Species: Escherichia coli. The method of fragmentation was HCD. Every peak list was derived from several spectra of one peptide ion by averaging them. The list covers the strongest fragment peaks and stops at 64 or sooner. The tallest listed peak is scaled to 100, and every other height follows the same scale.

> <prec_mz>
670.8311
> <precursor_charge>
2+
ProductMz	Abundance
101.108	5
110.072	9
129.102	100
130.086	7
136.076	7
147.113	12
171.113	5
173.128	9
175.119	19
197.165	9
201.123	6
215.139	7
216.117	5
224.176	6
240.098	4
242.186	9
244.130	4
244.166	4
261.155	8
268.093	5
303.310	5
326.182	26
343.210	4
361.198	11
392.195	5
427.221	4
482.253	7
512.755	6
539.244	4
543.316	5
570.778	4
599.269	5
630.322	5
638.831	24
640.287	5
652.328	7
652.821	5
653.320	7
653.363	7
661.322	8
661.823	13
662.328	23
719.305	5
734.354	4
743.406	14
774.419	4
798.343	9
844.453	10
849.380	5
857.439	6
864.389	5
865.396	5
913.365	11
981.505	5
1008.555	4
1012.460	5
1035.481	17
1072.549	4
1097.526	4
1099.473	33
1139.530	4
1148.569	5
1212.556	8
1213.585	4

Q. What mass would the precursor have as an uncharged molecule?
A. A neutral mass of 1339.648 Da follows from (m/z − 1.00728) × 2.

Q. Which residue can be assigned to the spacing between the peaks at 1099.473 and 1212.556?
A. That is a gap of 113.083, so it matches leucine or isoleucine (L/I) (residue mass 113.084).

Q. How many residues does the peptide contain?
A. Length: 12 residues.

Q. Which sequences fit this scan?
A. KISVDSATM[+15.9949]MNK (prob. 90%); else KISVDSATMM[+15.9949]NK (prob. 5%)
The fragments leave the site open.

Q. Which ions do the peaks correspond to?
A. 101.108 [a_1] | 129.102 [y_1-H2O] | 130.086 [y_1-NH3] | 147.113 [y_1] | 224.176 [b_2-H2O] | 242.186 [b_2] | 244.130 [y_2-NH3] | 261.155 [y_2] | 392.195 [y_3] | 539.244 [y_4] | 543.316 [b_5] | 638.831 [p-CH4SO++] | 640.287 [y_5] | 661.823 [p-H2O++] | 662.328 [p-NH3++] | 734.354 [y_7-CH4SO] | 798.343 [y_7] | 849.380 [y_8-CH4SO] | 913.365 [y_8] | 1012.460 [y_9] | 1035.481 [y_10-CH4SO] | 1099.473 [y_10] | 1148.569 [y_11-CH4SO] | 1212.556 [y_11]